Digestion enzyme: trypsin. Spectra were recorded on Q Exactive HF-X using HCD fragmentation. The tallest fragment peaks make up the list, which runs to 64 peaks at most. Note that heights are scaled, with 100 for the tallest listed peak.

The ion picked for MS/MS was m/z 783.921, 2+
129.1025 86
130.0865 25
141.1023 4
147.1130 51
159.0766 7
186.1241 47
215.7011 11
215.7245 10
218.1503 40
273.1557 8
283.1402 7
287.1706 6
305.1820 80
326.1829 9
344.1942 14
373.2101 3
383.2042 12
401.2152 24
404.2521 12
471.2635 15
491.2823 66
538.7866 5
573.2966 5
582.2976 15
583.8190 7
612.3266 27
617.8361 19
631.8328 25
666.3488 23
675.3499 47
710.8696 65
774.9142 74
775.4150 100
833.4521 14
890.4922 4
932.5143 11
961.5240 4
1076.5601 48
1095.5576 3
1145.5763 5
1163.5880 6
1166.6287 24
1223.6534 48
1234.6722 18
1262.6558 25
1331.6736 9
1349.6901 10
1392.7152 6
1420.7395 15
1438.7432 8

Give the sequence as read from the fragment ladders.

Neutral mass 1565.827 Da (precursor m/z 783.921, 2+).

y ladder (C-terminus first), start = water + proton (19.018):
y1 147.1130: +128.0952 = K
y2 218.1503: +71.0373 = A
y3 305.1820: +87.0317 = S
y4 404.2521: +99.0701 = V
y5 491.2823: +87.0302 = S
y ion 833.4521: +342.1698 = possibly R + W
y ion 932.5143: +99.0622 = V
y ion 1166.6287: +234.1144 = possibly A + Y, or F + S, or H + P
y ion 1223.6534: +57.0247 = G
Whole peptide (MH+) minus the last y ion: 343.18 = residues not identified by this step

In the b series, reading runs from the N-terminus and begins at a proton (1.007):
b2 159.0766: +158.0693 = possibly A + S, or G + T
b4 344.1942: +185.1176 = possibly G + K
b5 401.2152: +57.0210 = G
b ion 890.4922: +489.2770 = residues not identified by this step
b ion 961.5240: +71.0318 = A
b ion 1076.5601: +115.0361 = D
b ion 1163.5880: +87.0279 = S
b ion 1262.6558: +99.0678 = V
b ion 1349.6901: +87.0343 = S
b ion 1420.7395: +71.0494 = A
From the final b ion to the whole peptide (MH+ minus water): 128.08 = K

Across the two ladders, b 890.4922 to the complement of y 833.4521: 156.10 = R

Result: <158.0693><185.1176>G<234.1144>VRADSVSAK, incomplete where a mass is shown.

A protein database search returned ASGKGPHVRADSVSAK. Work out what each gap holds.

158.0693 Da is AS, whose residues add up to 158.069.
185.1176 Da is GK, whose residues add up to 185.116.
234.1144 Da is PH, whose residues add up to 234.112.
The peptide's calculated mass is 1565.827 Da.

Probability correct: 99%
Annotation: 775.4150 [parent-17^2]; 129.1025 [y1-18]; 305.1820 [y3]; 774.9142 [parent-18^2]; 491.2823 [y5]; 710.8696 [b15^2]; 147.1130 [y1]; 1076.5601 [b11]; 1223.6534 [y12]; 675.3499 [b14^2]; 186.1241 [int. GK]; 218.1503 [y2]; 612.3266 [y12^2]; 1262.6558 [b13]; 631.8328 [b13^2]; 130.0865 [y1-17]; 401.2152 [b5]; 1166.6287 [y11]; 666.3488 [b14-18^2]; 1234.6722 [a13]; 1420.7395 [b15]; 582.2976 [b12^2]; 833.4521 [y8]; 344.1942 [b4]; 404.2521 [y4]; 383.2042 [b5-18]; 932.5143 [y9]; 1349.6901 [b14]; 326.1829 [b4-18]; 1331.6736 [b14-18]; 273.1557 [int. SGK]; 583.8190 [y11^2]; 159.0766 [b2]; 1163.5880 [b12]; 287.1706 [y3-18]; 538.7866 [b11^2]; 1145.5763 [b12-18]; 573.2966 [b12-18^2]; 890.4922 [b9]; 961.5240 [b10]